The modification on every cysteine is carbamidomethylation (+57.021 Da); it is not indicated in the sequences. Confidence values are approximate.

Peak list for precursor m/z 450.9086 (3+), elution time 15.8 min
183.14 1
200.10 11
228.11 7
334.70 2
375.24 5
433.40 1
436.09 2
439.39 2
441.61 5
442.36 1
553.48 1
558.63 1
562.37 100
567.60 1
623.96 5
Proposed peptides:
  NIPQAHQSLTNK [60%]
  other [40%]
Annotated peaks: 200.10 -> a2, 228.11 -> b2, 375.24 -> y10+++, 436.09 -> b4-NH3, 562.37 -> y5 or y10++

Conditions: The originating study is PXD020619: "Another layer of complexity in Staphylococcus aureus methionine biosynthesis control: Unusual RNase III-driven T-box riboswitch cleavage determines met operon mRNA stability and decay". The sample analysed here came from Staphylococcus aureus subsp. aureus str. Newman. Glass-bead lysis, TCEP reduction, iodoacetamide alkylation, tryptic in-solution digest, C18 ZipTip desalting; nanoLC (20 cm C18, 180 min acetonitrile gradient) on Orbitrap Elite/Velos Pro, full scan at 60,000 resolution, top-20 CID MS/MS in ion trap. The sample: strain: Newman; material: cells; medium: chemically defined medium without methionine; treatment: methionine addition after methionine deprivation; dose: 10 mM methionine; time: 60 min after methionine addition; method: Orbitrap Elite, label-free. The protein sample was treated with trypsin for digestion. Fragmentation mode: CID. The fragment scans are low resolution (about ±0.5 m/z).